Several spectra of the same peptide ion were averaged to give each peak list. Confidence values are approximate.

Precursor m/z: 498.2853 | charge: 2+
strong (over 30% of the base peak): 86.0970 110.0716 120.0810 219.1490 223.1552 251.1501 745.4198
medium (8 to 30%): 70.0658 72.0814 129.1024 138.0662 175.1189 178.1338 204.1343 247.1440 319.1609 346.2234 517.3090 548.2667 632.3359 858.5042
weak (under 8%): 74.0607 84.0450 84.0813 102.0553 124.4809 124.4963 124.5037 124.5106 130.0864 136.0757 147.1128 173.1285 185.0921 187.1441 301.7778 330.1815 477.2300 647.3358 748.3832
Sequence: HIIDTAGLR (0.99)
Theoretical neutral mass: 994.5560 Da | Intensity explained: 58% | From protein: tRNA modification GTPase MnmE (mnmE, P25522) | Residues: 267-275 | Species: Escherichia coli | Order taken from the database: T5-L8
Assigned peaks: 175.1189 y1 +R | 517.3090 y5 | 632.3359 y6 +D | 745.4198 y7 +I | 858.5042 y8 +I | 251.1501 b2 +HI | 346.2234 b3-18 | 223.1552 a2 | 74.0607 T immonium | 86.0970 L/I immonium | 110.0716 H immonium

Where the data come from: Material from Escherichia coli was analysed. Fragmented by HCD.